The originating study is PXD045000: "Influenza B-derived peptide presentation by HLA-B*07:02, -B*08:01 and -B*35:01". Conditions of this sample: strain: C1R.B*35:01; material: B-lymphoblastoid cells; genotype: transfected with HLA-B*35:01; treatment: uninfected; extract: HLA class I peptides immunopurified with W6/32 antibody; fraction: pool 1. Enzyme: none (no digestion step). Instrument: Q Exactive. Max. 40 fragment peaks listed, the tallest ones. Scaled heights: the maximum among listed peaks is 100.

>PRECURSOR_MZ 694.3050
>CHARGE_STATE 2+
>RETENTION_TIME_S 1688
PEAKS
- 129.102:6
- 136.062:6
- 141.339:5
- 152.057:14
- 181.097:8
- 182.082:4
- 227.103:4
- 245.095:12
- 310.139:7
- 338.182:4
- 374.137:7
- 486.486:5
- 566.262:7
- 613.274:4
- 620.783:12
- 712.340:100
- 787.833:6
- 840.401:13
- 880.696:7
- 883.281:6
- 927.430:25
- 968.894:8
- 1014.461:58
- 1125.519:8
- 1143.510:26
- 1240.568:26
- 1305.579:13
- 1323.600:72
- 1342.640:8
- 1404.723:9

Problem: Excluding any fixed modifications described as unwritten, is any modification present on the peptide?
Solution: Yes. On the peptide: oxidation on M1.

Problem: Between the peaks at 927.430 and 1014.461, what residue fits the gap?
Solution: The peaks are 87.031 apart, matching serine (S) with residue mass 87.032.

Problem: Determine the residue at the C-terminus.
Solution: Tyrosine, symbol Y.

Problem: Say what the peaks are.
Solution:
181.097  b2-CH4SO
182.082  y1
227.103  internal PE
245.095  b2
310.139  b3-CH4SO
338.182  y2
374.137  b3
620.783  y10^2
712.340  y5
840.401  y6
927.430  y7
1014.461  y8
1143.510  y9
1240.568  y10

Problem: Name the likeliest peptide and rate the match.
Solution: M[+15.9949]PESSQPNYRY
Assignment confidence: 99%
Not ruled out: n/a

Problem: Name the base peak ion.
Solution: At m/z 712.340 the ion is y5, which denotes the last 5 residues (PNYRY), charge 1+.

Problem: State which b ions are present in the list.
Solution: b2 and b3.